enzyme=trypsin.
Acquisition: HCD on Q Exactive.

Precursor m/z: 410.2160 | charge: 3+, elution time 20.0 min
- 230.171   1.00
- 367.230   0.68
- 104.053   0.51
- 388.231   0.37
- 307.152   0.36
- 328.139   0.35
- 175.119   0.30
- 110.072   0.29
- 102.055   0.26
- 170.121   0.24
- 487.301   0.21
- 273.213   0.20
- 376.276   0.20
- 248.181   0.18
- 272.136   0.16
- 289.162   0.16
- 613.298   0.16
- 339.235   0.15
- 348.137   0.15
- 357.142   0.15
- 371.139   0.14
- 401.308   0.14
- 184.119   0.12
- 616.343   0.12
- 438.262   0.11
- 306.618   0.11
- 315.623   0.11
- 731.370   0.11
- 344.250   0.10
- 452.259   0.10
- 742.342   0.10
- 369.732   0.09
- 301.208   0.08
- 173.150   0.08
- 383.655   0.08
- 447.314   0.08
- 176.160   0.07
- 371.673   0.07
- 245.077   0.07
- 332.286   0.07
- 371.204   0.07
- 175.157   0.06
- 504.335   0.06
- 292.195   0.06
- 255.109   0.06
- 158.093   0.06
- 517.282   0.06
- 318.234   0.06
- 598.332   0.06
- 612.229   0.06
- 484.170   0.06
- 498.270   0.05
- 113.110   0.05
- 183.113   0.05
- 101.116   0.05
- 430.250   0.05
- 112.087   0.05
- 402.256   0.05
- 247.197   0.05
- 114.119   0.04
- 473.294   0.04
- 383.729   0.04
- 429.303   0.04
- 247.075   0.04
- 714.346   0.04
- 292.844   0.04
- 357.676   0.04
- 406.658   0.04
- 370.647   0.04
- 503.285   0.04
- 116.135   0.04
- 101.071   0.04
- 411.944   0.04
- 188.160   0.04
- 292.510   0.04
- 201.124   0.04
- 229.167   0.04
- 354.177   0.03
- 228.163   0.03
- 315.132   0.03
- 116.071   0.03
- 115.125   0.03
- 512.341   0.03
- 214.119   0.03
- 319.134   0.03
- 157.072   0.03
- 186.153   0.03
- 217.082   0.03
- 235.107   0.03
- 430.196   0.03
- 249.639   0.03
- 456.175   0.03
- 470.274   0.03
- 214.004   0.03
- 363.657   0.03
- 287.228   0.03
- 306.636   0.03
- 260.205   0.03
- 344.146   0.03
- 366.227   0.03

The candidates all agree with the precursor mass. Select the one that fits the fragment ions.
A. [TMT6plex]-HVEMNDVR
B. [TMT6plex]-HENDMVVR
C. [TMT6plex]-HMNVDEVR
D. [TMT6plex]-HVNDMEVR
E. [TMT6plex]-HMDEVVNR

E - [TMT6plex]-HMDEVVNR.

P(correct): 0.99
Ion assignments: 102.06 is imm E, 104.05 is imm M, 110.07 is imm H, 112.09 is imm R-NH3, 158.09 is y_1-NH3, 175.12 is y_1, 184.12 is b_1 2+, 214.12 is internal VN, 217.08 is internal DE-CO, 230.17 is whole tag, 245.08 is internal DE, 247.08 is internal MD, 249.64 is b_2 2+, 272.14 is y_2-NH3, 289.16 is y_2, 307.15 is b_3 2+, 339.24 is a_1, 344.15 is internal DEV, 357.68 is y_6-NH3 2+, 367.23 is b_1, 371.20 is y_3-NH3, 371.67 is b_4 2+, 388.23 is y_3, 470.27 is a_2, 487.30 is y_4, 498.27 is b_2, 598.33 is y_5-H2O, 613.30 is b_3, 616.34 is y_5, 714.35 is y_6-NH3, 731.37 is y_6, 742.34 is b_4